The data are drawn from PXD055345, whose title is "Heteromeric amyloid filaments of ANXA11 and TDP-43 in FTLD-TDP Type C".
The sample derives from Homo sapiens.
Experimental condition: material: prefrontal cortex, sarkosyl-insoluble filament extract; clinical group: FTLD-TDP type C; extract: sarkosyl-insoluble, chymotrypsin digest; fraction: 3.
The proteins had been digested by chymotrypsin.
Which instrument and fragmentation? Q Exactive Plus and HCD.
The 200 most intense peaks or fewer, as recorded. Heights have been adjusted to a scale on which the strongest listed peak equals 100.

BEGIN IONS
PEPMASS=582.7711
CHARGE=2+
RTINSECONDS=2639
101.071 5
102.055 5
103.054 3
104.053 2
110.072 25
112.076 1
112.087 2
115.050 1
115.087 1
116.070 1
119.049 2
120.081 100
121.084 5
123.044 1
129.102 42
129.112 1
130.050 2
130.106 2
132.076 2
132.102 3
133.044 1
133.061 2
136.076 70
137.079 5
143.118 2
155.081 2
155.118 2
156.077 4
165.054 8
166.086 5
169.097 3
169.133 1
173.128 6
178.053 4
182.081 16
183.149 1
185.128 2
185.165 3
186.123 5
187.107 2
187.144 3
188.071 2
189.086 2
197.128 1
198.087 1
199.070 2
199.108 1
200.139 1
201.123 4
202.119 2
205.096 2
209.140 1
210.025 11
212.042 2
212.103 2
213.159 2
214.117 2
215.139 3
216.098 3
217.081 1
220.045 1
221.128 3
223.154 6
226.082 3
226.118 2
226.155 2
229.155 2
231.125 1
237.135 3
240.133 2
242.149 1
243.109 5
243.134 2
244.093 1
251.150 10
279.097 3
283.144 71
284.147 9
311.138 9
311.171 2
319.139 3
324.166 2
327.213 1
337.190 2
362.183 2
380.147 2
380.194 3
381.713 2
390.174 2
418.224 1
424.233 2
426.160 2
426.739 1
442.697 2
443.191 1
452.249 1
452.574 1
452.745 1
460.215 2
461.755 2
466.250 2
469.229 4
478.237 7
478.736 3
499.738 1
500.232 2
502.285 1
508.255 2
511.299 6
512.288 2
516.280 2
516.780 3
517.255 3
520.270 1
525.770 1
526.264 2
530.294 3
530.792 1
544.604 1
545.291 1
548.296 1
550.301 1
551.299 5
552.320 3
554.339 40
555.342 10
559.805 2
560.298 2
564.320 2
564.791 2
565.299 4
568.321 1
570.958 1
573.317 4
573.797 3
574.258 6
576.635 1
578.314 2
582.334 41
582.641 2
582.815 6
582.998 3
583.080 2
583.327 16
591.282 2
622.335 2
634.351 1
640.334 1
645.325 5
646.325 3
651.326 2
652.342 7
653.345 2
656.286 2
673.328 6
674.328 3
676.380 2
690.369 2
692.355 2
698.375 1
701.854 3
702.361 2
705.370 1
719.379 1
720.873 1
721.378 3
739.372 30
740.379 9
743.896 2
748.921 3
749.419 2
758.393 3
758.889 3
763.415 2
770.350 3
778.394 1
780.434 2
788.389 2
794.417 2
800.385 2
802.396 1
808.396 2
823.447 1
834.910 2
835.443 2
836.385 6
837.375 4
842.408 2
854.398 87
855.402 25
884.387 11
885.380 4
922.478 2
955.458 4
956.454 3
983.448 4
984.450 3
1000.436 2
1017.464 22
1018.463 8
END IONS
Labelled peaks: imm(R-NH3) at 112.087, imm(F) at 120.081, imm(F) isotope at 121.084, imm(R) at 129.112, imm(Y) at 136.076, imm(Y) isotope at 137.079, y1 at 182.081, internal NV-CO at 186.123, internal ST at 189.086, internal NV at 214.117, internal YD at 279.097, a2 at 283.144, a2 isotope at 284.147, b2 at 311.138, b3 at 426.160, b7++ at 442.697, internal DSTR at 460.215, y8-H2O++ at 500.232, y4 at 551.299, precursor-NH3++ at 574.258, y5 at 652.342, y5 isotope at 653.345, y6 at 739.372, y6 isotope at 740.379, b6 at 770.350, y7-H2O at 836.385, y7-NH3 at 837.375, y7 at 854.398, y7 isotope at 855.402, b7 at 884.387, a8 at 955.458, a8 isotope at 956.454, b8 at 983.448, b8 isotope at 984.450, y8-NH3 at 1000.436, y8 at 1017.464, y8 isotope at 1018.463
Putative IDs: {"FYDSTRNVY": 0.99}
Modifications: none | Chemical formula: C53H73N13O17 | Mass error: +2.5 ppm | Bond coverage: 8 of 8 | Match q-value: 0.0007 | Source protein: Homer protein homolog 1 (HOMER1, Q86YM7) | Protein's organism: Homo sapiens | Neutral mass: 1163.528 Da | Residues whose order the peaks leave open: none